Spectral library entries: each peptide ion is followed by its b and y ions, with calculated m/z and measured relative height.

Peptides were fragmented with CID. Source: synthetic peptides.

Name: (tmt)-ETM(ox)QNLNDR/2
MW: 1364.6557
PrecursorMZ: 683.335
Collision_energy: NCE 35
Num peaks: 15
290.146 3 y2
359.213 24 b1
404.189 8 y3
460.260 8 b2
517.273 8 y4
607.296 15 b3
631.316 14 y5
735.354 15 b4
759.374 8 y6
849.397 16 b5
906.410 5 y7
962.481 22 b6
1007.457 26 y8
1076.524 6 b7
1191.551 100 b8

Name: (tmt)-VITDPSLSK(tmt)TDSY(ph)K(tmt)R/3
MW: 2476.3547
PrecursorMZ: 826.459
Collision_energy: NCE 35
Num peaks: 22
329.239 4 b1
431.723 3 y4^2
442.323 3 b2
543.370 1 b3
658.397 72 b4
700.432 2 b9^2
718.389 1 y7^2
750.956 4 b10^2
761.905 2 y8^2
775.406 2 y3
808.469 15 b11^2
842.482 1 b6
861.963 41 y10^2
862.439 17 y4
910.490 100 y11^2
955.566 1 b7
968.003 2 y12^2
1018.527 3 y13^2
1075.069 6 y14^2
1078.513 1 y6
1152.129 3 b14^2
1615.931 2 b11

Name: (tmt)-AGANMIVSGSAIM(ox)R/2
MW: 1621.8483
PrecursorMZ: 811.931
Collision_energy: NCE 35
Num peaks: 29
301.207 24 b1
358.229 18 b2
418.718 6 y8^2
429.266 27 b3
435.238 2 y3
475.260 2 y9^2
506.276 12 y4
540.781 6 y10^2
543.309 45 b4
593.308 6 y5
633.321 10 y12^2
650.329 16 y6
661.831 4 y13^2
674.349 86 b5
737.361 37 y7
787.433 98 b6
836.429 37 y8
886.502 100 b7
949.514 25 y9
973.534 33 b8
1030.555 12 b9
1080.554 14 y10
1117.587 18 b10
1188.624 25 b11
1194.597 20 y11
1265.634 8 y12
1301.708 35 b12
1322.656 24 y13
1448.744 24 b13

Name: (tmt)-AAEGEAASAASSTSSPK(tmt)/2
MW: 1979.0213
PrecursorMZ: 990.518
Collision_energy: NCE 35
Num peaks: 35
301.207 7 b1
372.244 7 b2
376.276 22 y1
473.328 100 y2
501.287 29 b3
558.308 10 b4
560.361 18 y3
611.827 2 y11^2
647.393 22 y4
687.351 48 b5
740.378 1 y14^2
748.440 16 y5
758.388 34 b6
804.899 2 y15^2
829.425 43 b7
835.472 24 y6
840.418 2 y16^2
916.457 45 b8
922.504 40 y7
993.541 4 y8
1058.532 38 b10
1064.578 22 y9
1145.564 19 b11
1151.611 33 y10
1222.648 21 y11
1232.596 9 b12
1293.685 26 y12
1333.643 8 b13
1420.675 8 b14
1422.727 5 y13
1479.749 29 y14
1507.707 27 b15
1604.760 4 b16
1608.791 7 y15
1679.828 5 y16

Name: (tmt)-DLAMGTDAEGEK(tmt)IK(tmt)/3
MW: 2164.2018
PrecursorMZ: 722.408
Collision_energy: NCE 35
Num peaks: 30
345.197 19 b1
376.276 16 y1
423.812 15 y3^2
458.281 11 b2
488.334 3 y4^2
489.360 9 y2
516.845 29 y5^2
529.318 19 b3
581.366 5 y6^2
616.884 100 y7^2
660.359 13 b4
674.398 6 y8^2
753.432 18 y10^2
818.953 26 y11^2
838.932 15 b12^2
846.618 7 y3
854.471 21 y12^2
895.474 17 b13^2
911.013 33 y13^2
933.455 44 b7
975.660 2 y4
1004.492 75 b8
1032.682 6 y5
1133.535 12 b9
1161.724 2 y6
1190.556 2 b10
1232.761 2 y7
1319.599 5 b11
1347.788 1 y8
1505.858 1 y10

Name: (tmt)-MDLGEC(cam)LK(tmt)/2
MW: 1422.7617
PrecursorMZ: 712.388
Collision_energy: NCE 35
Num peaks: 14
361.211 11 b1
376.276 25 y1
476.238 100 b2
489.360 11 y2
589.322 20 b3
646.343 7 b4
649.390 30 y3
775.386 27 b5
778.433 9 y4
835.455 34 y5
935.416 11 b6
948.539 82 y6
1048.500 12 b7
1063.566 25 y7

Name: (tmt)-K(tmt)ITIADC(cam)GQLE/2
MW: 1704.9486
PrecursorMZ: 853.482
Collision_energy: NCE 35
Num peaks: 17
493.344 3 b5^2
550.858 38 b6^2
587.428 6 b1
606.255 2 y5
630.873 6 b7^2
659.384 9 b8^2
700.512 5 b2
723.413 100 b9^2
779.955 54 b10^2
792.319 2 y7
801.560 4 b3
914.644 8 b4
985.681 7 b5
1100.708 14 b6
1260.739 2 b7
1317.760 2 b8
1445.819 2 b9

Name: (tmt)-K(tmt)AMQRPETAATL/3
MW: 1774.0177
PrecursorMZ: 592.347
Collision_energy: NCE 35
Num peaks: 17
233.150 8 y2
294.218 2 b1^2
329.736 2 b2^2
395.257 4 b3^2
459.286 2 b4^2
476.271 3 y5
537.336 5 b5^2
559.287 2 y10^2
585.863 2 b6^2
650.384 6 b7^2
700.908 8 b8^2
702.367 3 y7
736.426 22 b9^2
771.945 100 b10^2
822.469 43 b11^2
986.527 1 y9
1188.604 1 y11

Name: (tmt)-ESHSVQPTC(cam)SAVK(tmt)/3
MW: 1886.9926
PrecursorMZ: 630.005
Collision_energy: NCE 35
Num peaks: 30
292.156 4 b3^2
335.672 15 b4^2
359.213 6 b1
376.276 62 y1
385.206 10 b5^2
397.226 4 y5^2
446.245 4 b2
447.749 3 y6^2
449.235 100 b6^2
475.344 46 y2
496.276 93 y7^2
497.761 25 b7^2
546.381 22 y3
548.285 16 b8^2
560.305 18 y8^2
583.304 12 b3
609.839 9 y9^2
633.413 3 y4
653.355 3 y10^2
670.336 7 b4
671.817 8 b10^2
707.335 28 b11^2
756.869 28 b12^2
769.404 32 b5
793.444 20 y5
894.492 5 y6
897.463 66 b6
991.544 39 y7
994.516 3 b7
1119.603 1 y8

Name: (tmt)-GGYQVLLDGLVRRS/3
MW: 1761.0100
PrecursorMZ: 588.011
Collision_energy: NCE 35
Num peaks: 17
262.151 1 y2
344.213 100 b2
401.730 4 y7^2
458.272 2 y8^2
507.276 5 b3
514.814 2 y9^2
517.320 2 y4
564.348 3 y10^2
635.335 15 b4
687.426 5 y6
734.403 19 b5
738.420 1 y13^2
750.940 6 b12^2
802.453 15 y7
847.488 8 b6
960.572 2 b7
1075.599 35 b8

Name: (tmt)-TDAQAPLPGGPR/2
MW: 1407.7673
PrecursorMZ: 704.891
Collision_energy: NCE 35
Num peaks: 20
272.172 1 y2
329.193 2 y3
331.218 9 b1
386.215 1 y4
446.245 91 b2
483.267 27 y5
517.282 14 b3
596.352 2 y6
645.341 45 b4
693.404 42 y7
716.378 34 b5
764.441 31 y8
813.430 8 b6
892.500 14 y9
926.514 57 b7
963.537 100 y10
1078.564 20 y11
1080.589 5 b9
1137.610 6 b10
1234.663 3 b11